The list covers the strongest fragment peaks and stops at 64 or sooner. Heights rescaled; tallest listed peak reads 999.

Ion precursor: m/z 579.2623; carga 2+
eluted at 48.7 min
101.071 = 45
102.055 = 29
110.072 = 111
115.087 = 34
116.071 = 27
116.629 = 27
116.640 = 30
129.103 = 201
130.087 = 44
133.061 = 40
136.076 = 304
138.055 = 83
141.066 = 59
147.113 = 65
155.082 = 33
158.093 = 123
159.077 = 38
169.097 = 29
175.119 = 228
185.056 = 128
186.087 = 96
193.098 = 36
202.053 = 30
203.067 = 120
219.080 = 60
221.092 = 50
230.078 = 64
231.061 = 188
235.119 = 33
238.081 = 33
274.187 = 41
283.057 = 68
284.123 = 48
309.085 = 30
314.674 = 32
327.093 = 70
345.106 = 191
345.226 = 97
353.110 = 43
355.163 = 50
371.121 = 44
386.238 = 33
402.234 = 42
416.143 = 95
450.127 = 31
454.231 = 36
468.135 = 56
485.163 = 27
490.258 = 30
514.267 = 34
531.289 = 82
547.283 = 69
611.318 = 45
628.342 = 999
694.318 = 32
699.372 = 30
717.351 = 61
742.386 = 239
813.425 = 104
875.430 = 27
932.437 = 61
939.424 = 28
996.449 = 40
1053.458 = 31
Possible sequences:
* DDNANPGEAVR (99%)
Modifications: none | Calculated mass: 1156.5109 Da | Precursor mass error: -0.7 ppm | Intensity explained: 57% | Cleavages seen: 8 of 10 | From protein: Receptor family ligand-binding protein (L490_1548, A0ABR4R950) | Organism: Bordetella bronchiseptica | Measured neutral mass: 1156.510 Da
Fragment assignments:
101.071 = 45 [?]
102.055 = 29 [E immonium]
110.072 = 111 [?]
115.087 = 34 [?]
116.071 = 27 [?]
116.629 = 27 [?]
116.640 = 30 [?]
129.103 = 201 [?]
130.087 = 44 [?]
133.061 = 40 [?]
136.076 = 304 [?]
138.055 = 83 [?]
141.066 = 59 [?]
147.113 = 65 [?]
155.082 = 33 [int PG]
158.093 = 123 [y1-NH3]
159.077 = 38 [?]
169.097 = 29 [?]
175.119 = 228 [y1]
185.056 = 128 [?]
186.087 = 96 [int NA]
193.098 = 36 [?]
202.053 = 30 [?]
203.067 = 120 [a2]
219.080 = 60 [?]
221.092 = 50 [?]
230.078 = 64 [int DN]
231.061 = 188 [b2]
235.119 = 33 [?]
238.081 = 33 [?]
274.187 = 41 [y2]
283.057 = 68 [?]
284.123 = 48 [int PGE]
309.085 = 30 [?]
314.674 = 32 [y6(2+)]
327.093 = 70 [b3-H2O]
345.106 = 191 [b3]
345.226 = 97 [y3]
353.110 = 43 [?]
355.163 = 50 [int PGEA]
371.121 = 44 [?]
386.238 = 33 [?]
402.234 = 42 [?]
416.143 = 95 [b4]
450.127 = 31 [?]
454.231 = 36 [int PGEAV]
468.135 = 56 [?]
485.163 = 27 [?]
490.258 = 30 [?]
514.267 = 34 [y5-NH3]
531.289 = 82 [y5]
547.283 = 69 [?]
611.318 = 45 [y6-NH3]
628.342 = 999 [y6]
694.318 = 32 [?]
699.372 = 30 [?]
717.351 = 61 [?]
742.386 = 239 [y7]
813.425 = 104 [y8]
875.430 = 27 [?]
932.437 = 61 [?]
939.424 = 28 [?]
996.449 = 40 [?]
1053.458 = 31 [?]

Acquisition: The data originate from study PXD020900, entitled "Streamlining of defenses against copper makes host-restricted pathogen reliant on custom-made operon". Species of origin: Bordetella bronchiseptica. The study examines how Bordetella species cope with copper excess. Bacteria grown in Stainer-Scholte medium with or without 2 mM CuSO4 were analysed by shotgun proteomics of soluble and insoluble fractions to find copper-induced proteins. Conditions of this sample: material: cells; medium: Stainer-Scholte medium. Digestion protease: trypsin. MS/MS acquired on Q Exactive.